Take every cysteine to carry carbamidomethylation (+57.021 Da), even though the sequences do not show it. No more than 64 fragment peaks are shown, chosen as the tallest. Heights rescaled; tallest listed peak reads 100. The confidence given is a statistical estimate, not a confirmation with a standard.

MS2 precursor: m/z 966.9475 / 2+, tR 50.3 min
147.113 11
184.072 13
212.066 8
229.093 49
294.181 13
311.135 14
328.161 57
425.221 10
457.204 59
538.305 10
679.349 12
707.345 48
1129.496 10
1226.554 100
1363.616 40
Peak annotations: y1 +K at 147.11, y2 +F at 294.18, y3 +M at 425.22, y4 +I at 538.31, y9 at 1129.50, y10 +P at 1226.55, y11 +H at 1363.62, b2 +NN at 229.09, b3 +V at 328.16, b4 +E at 457.20, b6 +IH at 707.35, b2-NH3 at 212.07, b3-NH3 at 311.14, a6 at 679.35
Proposed peptide: NNVEIHPTSNCEIMFK 99%
Mods: only the fixed ones
Formula: C82H129N23O27S2
Calculated monoisotopic mass: 1931.8870 Da
Mass error: -3.4 ppm
Bond coverage: 10 of 15
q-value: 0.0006
Residues the ladder does not order: T8-E12

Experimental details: The sample material stems from Mus musculus. Recorded for this sample: material: soleus muscle fiber sarcoplasm, laser-microdissected; extract: tryptic digest. Digestion of the proteins employed trypsin. Which instrument? Q Exactive.